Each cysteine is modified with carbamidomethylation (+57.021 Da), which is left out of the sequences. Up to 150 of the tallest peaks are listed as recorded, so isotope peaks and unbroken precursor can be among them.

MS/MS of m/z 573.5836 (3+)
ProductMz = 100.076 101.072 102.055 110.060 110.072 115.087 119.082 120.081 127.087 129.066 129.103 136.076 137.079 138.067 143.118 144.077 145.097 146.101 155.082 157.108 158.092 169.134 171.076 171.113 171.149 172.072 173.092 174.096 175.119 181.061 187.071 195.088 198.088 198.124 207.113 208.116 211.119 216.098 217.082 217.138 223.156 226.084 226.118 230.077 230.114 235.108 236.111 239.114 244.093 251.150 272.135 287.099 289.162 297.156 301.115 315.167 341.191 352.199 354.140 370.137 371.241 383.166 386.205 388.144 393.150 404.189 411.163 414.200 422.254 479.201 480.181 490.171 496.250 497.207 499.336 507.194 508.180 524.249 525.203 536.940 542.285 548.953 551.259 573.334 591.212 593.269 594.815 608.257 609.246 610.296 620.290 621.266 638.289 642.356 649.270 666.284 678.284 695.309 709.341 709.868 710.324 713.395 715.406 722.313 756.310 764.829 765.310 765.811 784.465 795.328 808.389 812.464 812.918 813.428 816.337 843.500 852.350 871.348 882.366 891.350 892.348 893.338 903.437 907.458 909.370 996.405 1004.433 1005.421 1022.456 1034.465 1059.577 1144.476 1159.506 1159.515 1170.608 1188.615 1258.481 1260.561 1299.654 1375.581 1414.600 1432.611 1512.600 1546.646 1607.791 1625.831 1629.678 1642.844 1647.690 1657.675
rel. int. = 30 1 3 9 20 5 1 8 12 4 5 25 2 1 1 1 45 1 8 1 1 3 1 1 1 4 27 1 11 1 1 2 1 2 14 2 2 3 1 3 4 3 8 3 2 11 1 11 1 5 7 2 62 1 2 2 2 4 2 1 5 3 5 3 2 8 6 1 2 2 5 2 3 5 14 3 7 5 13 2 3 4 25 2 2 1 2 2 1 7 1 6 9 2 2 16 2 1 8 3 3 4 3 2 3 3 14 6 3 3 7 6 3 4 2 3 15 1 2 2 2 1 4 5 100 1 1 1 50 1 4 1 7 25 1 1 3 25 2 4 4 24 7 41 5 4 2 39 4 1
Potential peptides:
- ATNGDTHLGGEDFDNR	99%
Matched intensity: 60%
Backbone bonds with an ion: 15 of 15
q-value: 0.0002
Ion assignments:
- immonium E, 102.055
- immonium H, 110.072
- immonium F, 120.081
- int(LG-CO), 143.118
- int(NG-CO), 144.077
- a2, 145.097
- a2 13C, 146.101
- b2-H2O, 155.082
- y1-H2O, 157.108
- y1-NH3, 158.092
- int(LG), 171.113
- int(NG), 172.072
- b2, 173.092
- b2 13C, 174.096
- y1, 175.119
- int(GE), 187.071
- int(TN-H2O), 198.088
- int(TH-CO), 211.119
- int(TN), 216.098
- int(DT), 217.082
- int(HL-CO), 223.156
- int(GGE-H2O), 226.084
- int(DN), 230.077
- int(TH), 239.114
- int(GGE), 244.093
- int(HL), 251.150
- y2-NH3, 272.135
- int(NGD), 287.099
- y2, 289.162
- int(THL), 352.199
- int(DTH), 354.140
- int(TNGD), 388.144
- y3, 404.189
- int(GDTH), 411.163
- y4, 551.259
- y5, 666.284
- y14-H2O^2, 764.829
- y14-NH3^2, 765.310
- y14-NH3^2 13C, 765.811
- y6, 795.328
- y7, 852.350
- y8-NH3, 892.348
- y8, 909.370
- y9-NH3, 1005.421
- y9, 1022.456
- y10, 1159.515
- y11, 1260.561
- y12, 1375.581
- y13-H2O, 1414.600
- y13, 1432.611
- y14, 1546.646
- y15-H2O, 1629.678
- y15, 1647.690

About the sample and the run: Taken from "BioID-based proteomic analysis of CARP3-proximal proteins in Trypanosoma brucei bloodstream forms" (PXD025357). The specimen is from Trypanosoma brucei. The sample: material: cells; time: bloodstream form. The peptides come from proteins digested with trypsin. The mass spectrometer used for acquisition was Q Exactive. Charge deconvolution was applied to those fragments whose charge was readable.